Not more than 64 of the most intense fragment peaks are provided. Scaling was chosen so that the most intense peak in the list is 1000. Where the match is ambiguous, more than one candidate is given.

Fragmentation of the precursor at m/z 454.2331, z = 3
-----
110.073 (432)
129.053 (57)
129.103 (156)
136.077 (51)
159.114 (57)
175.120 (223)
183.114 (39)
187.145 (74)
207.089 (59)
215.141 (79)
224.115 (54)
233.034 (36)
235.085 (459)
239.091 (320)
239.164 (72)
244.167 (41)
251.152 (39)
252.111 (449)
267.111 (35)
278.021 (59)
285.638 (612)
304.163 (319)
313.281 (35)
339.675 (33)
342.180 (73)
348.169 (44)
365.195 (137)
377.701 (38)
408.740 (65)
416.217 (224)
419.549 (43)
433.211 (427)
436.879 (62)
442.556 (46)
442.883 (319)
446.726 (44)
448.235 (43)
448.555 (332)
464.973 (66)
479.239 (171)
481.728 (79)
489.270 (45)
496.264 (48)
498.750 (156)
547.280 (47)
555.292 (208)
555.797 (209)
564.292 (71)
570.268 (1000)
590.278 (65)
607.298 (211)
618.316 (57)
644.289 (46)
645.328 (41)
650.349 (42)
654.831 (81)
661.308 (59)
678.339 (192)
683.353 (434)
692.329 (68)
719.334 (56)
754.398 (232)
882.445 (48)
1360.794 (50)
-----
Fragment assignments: y1 at 175.120; y2 at 304.163; y3 at 433.211; y4 at 570.268; y4++ at 285.638; y5 at 683.353; y5++ at 342.180; y6 at 754.398; y6++ at 377.701; y7 at 882.445; y8++ at 498.750; y9++ at 555.292; y10+++ at 416.217; b2 at 252.111; b3 at 365.195; b4 at 479.239; b5 at 607.298; b6 at 678.339; b6++ at 339.675; b2-NH3 at 235.085; b3-NH3 at 348.169; b5-NH3 at 590.278; b6-NH3 at 661.308; a2 at 224.115; parent-H2O+++ at 448.235; parent-NH3+++ at 448.555; internal HL at 251.152; internal HE at 267.111; imm. H at 110.073; y9++ M+1 at 555.797
Best match: NHLNQAIHEER (secure, 99%)
Monoisotopic mass: 1359.6644 Da
Precursor error: +9.6 ppm
From protein: RalA-binding protein 1 (RALBP1, Q15311)
Position in protein: 571-581
Protein's organism: Homo sapiens
Order not shown by the fragments: none

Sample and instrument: The sample was taken from Homo sapiens. Fragmented using HCD.